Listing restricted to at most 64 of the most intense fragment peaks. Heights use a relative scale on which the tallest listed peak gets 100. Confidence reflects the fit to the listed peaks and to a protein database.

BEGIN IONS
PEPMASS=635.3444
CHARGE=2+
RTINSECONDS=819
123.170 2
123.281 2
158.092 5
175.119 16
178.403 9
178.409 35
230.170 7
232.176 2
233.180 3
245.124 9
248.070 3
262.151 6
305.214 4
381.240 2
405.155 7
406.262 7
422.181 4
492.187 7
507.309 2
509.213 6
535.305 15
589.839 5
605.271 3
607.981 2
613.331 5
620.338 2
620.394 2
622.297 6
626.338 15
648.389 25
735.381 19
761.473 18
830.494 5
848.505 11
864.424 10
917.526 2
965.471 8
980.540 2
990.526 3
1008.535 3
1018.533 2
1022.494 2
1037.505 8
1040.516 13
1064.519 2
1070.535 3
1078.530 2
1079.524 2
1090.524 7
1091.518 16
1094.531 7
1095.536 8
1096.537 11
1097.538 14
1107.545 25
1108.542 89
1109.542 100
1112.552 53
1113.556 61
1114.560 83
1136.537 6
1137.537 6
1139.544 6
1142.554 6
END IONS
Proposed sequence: (+304.21)-TELLSC(+57.02)SR, probability 99%
Theoretical neutral mass: 1268.6719 Da
Precursor error: +1.8 ppm
Share of listed intensity explained: 25%
Bond coverage: 7 of 7
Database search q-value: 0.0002
Source protein: Autophagy-related protein 16-1 (ATG16L1, Q676U5)
Position in protein: 501-508
Precursor neutral mass: 1268.674 Da
Assignments: 175.119 [y1] | 262.151 [y2] | 422.181 [y3] | 509.213 [y4] | 622.297 [y5] | 735.381 [y6] | 864.424 [y7] | 406.262 [b1] | 535.305 [b2] | 648.389 [b3] | 761.473 [b4] | 848.505 [b5] | 1008.535 [b6] | 158.092 [y1-17] | 245.124 [y2-17] | 405.155 [y3-17] | 492.187 [y4-17] | 605.271 [y5-17] | 830.494 [b5-18] | 990.526 [b6-18] | 507.309 [a2] | 620.394 [a3] | 980.540 [a6] | 626.338 [prec-18^2] | 305.214 [cleaved tag]

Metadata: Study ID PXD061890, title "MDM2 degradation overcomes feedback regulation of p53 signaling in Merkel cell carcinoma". In terms of species, the sample is from Homo sapiens. Enzyme: trypsin. Peptides were fragmented with HCD and the spectra were recorded on Orbitrap Fusion Lumos.